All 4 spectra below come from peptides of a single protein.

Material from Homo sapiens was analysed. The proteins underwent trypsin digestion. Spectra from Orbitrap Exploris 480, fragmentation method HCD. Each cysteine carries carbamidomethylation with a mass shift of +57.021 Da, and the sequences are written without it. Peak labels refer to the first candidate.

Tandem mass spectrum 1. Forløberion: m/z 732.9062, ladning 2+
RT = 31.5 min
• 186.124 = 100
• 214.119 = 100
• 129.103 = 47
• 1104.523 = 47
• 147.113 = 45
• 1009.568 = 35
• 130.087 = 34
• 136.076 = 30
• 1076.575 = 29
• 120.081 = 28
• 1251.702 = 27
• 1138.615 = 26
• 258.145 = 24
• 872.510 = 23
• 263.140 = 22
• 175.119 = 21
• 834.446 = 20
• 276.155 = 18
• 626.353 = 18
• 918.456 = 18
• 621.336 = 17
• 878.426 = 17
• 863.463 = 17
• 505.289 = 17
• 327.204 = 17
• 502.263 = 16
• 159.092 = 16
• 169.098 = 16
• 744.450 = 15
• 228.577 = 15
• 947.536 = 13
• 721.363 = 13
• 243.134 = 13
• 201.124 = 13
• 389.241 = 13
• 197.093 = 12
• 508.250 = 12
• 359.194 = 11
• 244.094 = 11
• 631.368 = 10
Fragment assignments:
| m/z | ion |
|---|---|
| 147.113 | y1 |
| 276.155 | y2 |
| 389.241 | y3 |
| 631.368 | y5 |
| 744.450 | y6 |
| 872.510 | y7 |
| 1009.568 | y8 |
| 505.289 | y8²⁺ |
| 1138.615 | y9 |
| 1251.702 | y10 |
| 626.353 | y10²⁺ |
| 214.119 | b2 |
| 327.204 | b3 |
| 721.363 | b6 |
| 834.446 | b7 |
| 947.536 | b8 |
| 1076.575 | b9 |
| 129.103 | y1-H2O |
| 130.087 | y1-NH3 |
| 258.145 | y2-H2O |
| 197.093 | b2-NH3 |
| 186.124 | a2 |
| 243.134 | int. LE |
| 508.250 | int. LEHQ |
Plausible peptides:
- NVLEHQLLELEK	secure

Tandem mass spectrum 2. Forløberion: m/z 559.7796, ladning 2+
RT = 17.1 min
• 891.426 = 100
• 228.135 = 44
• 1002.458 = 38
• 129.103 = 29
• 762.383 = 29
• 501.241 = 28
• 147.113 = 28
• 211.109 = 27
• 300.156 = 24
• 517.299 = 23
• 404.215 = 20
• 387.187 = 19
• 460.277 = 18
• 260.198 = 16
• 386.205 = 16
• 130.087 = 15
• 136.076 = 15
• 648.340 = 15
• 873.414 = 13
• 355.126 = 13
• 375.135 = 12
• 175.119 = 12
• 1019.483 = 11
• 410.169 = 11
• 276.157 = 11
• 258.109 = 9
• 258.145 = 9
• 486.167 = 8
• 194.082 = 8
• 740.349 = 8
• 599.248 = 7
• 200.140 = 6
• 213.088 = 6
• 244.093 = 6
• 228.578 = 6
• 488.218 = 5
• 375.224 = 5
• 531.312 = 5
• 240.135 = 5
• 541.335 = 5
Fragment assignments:
| m/z | ion |
|---|---|
| 147.113 | y1 |
| 276.157 | y2 |
| 404.215 | y3 |
| 517.299 | y4 |
| 648.340 | y5 |
| 762.383 | y6 |
| 891.426 | y7 |
| 1019.483 | y8 |
| 228.135 | b2 |
| 129.103 | y1-H2O |
| 130.087 | y1-NH3 |
| 258.145 | y2-H2O |
| 386.205 | y3-H2O |
| 387.187 | y3-NH3 |
| 873.414 | y7-H2O |
| 1002.458 | y8-NH3 |
| 501.241 | y8-H2O²⁺ |
| 211.109 | b2-NH3 |
| 200.140 | a2 |
| 244.093 | int. EN |
| 258.109 | int. QE |
| 375.135 | int. ENM |
| 488.218 | int. ENMI |
Plausible peptides:
- VQENMIQEK	secure

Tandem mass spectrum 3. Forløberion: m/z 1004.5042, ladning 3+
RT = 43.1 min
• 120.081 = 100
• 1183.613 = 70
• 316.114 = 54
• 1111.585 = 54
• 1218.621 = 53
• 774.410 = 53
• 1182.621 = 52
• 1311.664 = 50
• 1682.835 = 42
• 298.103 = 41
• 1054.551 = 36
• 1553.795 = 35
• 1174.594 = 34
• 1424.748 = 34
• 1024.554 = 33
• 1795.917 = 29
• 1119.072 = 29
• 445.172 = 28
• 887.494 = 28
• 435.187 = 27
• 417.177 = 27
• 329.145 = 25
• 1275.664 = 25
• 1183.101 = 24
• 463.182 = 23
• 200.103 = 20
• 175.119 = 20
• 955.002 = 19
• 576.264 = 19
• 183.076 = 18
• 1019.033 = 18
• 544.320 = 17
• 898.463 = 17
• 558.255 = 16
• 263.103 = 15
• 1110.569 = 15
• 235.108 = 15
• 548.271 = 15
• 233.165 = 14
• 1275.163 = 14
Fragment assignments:
| m/z | ion |
|---|---|
| 175.119 | y1 |
| 544.320 | y4 |
| 774.410 | y6 |
| 887.494 | y7 |
| 1024.554 | y8 |
| 1111.585 | y9 |
| 1182.621 | y10 |
| 1311.664 | y11 |
| 1424.748 | y12 |
| 1553.795 | y13 |
| 1682.835 | y14 |
| 1795.917 | y15 |
| 898.463 | y15²⁺ |
| 955.002 | y16²⁺ |
| 1019.033 | y17²⁺ |
| 1054.551 | y18²⁺ |
| 1119.072 | y19²⁺ |
| 1183.101 | y20²⁺ |
| 1218.621 | y21²⁺ |
| 1275.163 | y22²⁺ |
| 316.114 | b3 |
| 463.182 | b4 |
| 576.264 | b5 |
| 1110.569 | y19-NH3²⁺ |
| 1174.594 | y20-NH3²⁺ |
| 183.076 | b2-H2O |
| 298.103 | b3-H2O |
| 445.172 | b4-H2O |
| 558.255 | b5-H2O |
| 435.187 | a4 |
| 548.271 | a5 |
| 200.103 | int. AQ |
| 235.108 | int. DF-CO |
| 263.103 | int. DF |
| 329.145 | int. AQE |
| 120.081 | imm. F |
| 1275.664 | y22²⁺+i |
Plausible peptides:
- EADFLAQEAQLLEELEASHITEQQLR	secure

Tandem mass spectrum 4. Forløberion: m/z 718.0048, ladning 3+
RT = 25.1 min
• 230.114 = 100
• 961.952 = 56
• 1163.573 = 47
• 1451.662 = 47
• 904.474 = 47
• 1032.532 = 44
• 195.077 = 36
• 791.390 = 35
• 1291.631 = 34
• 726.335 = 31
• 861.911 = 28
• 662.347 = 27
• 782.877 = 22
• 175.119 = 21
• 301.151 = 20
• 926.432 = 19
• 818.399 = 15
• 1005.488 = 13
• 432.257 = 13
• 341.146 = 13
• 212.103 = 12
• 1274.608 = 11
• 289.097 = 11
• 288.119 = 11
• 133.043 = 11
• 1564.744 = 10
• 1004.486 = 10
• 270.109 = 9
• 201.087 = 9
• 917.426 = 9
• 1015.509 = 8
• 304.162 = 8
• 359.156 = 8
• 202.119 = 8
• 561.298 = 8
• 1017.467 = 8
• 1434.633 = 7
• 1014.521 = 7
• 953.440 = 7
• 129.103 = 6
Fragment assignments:
| m/z | ion |
|---|---|
| 175.119 | y1 |
| 304.162 | y2 |
| 432.257 | y3 |
| 561.298 | y4 |
| 662.347 | y5 |
| 791.390 | y6 |
| 904.474 | y7 |
| 1032.532 | y8 |
| 1163.573 | y9 |
| 1291.631 | y10 |
| 1451.662 | y11 |
| 726.335 | y11²⁺ |
| 1564.744 | y12 |
| 782.877 | y12²⁺ |
| 818.399 | y13²⁺ |
| 861.911 | y14²⁺ |
| 926.432 | y15²⁺ |
| 961.952 | y16²⁺ |
| 230.114 | b2 |
| 301.151 | b3 |
| 1014.521 | y8-H2O |
| 1015.509 | y8-NH3 |
| 1274.608 | y10-NH3 |
| 1434.633 | y11-NH3 |
| 917.426 | y15-H2O²⁺ |
| 953.440 | y16-NH3²⁺ |
| 1017.467 | y17-NH3²⁺ |
| 212.103 | b2-H2O |
| 202.119 | a2 |
| 201.087 | int. AE |
| 270.109 | int. AES-H2O |
| 288.119 | int. AES |
| 289.097 | int. CQ |
| 359.156 | int. AESA |
| 133.043 | imm. C(cam) |
Plausible peptides:
- TQAESALCQMQLETEKER	secure

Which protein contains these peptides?
Centrosome-associated protein CEP250 (CEP250, Q9BV73).